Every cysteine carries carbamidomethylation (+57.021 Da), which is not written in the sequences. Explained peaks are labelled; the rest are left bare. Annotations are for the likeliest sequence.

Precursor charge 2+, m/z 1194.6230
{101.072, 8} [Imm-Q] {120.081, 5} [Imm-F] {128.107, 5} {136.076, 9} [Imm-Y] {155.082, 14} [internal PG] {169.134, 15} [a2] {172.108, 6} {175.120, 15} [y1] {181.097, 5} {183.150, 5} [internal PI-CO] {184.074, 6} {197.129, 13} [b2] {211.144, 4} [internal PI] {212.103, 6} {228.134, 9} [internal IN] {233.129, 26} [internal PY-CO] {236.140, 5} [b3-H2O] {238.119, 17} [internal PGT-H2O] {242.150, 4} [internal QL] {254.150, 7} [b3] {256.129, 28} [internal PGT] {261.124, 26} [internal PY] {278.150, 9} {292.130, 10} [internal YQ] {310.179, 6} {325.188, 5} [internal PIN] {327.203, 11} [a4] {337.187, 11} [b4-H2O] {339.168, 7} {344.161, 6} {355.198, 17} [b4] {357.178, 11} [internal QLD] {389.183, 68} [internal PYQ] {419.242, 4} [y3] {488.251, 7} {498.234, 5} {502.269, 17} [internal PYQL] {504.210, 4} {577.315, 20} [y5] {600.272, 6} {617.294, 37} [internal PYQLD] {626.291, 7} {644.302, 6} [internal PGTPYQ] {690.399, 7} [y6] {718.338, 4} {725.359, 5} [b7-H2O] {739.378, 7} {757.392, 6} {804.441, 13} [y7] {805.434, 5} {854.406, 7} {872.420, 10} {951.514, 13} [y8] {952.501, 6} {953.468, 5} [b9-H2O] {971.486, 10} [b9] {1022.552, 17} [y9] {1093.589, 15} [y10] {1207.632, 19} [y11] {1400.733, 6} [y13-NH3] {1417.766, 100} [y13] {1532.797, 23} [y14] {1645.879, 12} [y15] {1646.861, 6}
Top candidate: VPGTPYQLDPINAAFNIGTMIR (confident)
Modifications: none
Elemental formula: C108H170N28O31S
Precursor error: +0.3 ppm
Share of listed intensity explained: 83%
Bonds covered: 15 of 21
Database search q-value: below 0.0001
Source protein: 2-methylcitrate dehydratase (NCU00680, Q7SHX3)
Location: 144-165

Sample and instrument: Derived from Neurospora crassa. The sample: strain: FGSC 2489; genotype: wild type; medium: Vogel's salts, pre-grown on 2% sucrose; treatment: D-xylose; dose: 2 mM; time: 2 minute. Protein cleavage by trypsin. Instrument for these spectra: Q Exactive.